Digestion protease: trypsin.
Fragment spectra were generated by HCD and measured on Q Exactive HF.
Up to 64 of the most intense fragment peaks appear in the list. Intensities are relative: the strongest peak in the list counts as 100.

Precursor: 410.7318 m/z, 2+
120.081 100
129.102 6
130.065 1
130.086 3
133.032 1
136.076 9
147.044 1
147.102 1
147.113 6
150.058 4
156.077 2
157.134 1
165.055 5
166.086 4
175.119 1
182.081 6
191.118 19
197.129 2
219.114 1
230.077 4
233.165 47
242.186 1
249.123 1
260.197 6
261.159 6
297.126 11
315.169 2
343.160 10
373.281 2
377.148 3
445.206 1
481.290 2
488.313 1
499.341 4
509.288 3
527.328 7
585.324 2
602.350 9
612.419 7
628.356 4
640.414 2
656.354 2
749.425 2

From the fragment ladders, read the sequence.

Taking the precursor at m/z 410.7318 with its charge of 2+, we get a neutral mass of 819.449 Da.

y-ion series, C-terminus onward, starting at 19.018 (water plus a proton):
y1 147.113: +128.095 = K
y2 260.197: +113.084 = L/I
y3 373.281: +113.084 = L/I
y4 488.313: +115.032 = D
y5 602.350: +114.037 = N
y6 749.425: +147.075 = F
The last y ion falls 71.03 short of MH+, which corresponds to A

The match is AFNDLLK (calculated mass 819.449 Da). Telling L from I takes more than these masses.

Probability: 0.99
What each peak is: 147.11 (y_1); 260.20 (y_2); 373.28 (y_3); 488.31 (y_4); 602.35 (y_5); 749.43 (y_6); 219.11 (b_2); 129.10 (y_1-H2O); 130.09 (y_1-NH3); 242.19 (y_2-H2O); 585.32 (y_5-NH3); 191.12 (a_2); 230.08 (internal-ND); 343.16 (internal-NDL); 377.15 (internal-FND); 120.08 (immonium F)